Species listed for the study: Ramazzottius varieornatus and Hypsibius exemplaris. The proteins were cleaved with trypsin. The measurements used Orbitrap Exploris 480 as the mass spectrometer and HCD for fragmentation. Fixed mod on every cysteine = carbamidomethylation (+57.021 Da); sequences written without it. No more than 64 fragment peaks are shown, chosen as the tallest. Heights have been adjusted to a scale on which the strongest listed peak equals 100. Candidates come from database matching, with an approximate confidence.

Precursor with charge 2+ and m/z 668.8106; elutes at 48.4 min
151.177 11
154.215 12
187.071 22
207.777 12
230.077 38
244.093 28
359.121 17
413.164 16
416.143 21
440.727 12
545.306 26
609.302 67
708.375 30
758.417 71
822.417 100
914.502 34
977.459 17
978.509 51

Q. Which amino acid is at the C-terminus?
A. Arginine, symbol R.

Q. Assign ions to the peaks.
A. int. GE at 187.071, b3 at 230.077, int. GGE at 244.093, b4 at 359.121, b5 at 416.143, y5-CH4SO at 545.306, y5 at 609.302, y6 at 708.375, y7-CH4SO at 758.417, y7 at 822.417, y9-CH4SO at 914.502, y9 at 978.509

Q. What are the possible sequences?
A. DGGEGVNVSM(+15.99)VTR
Reliability: 0.99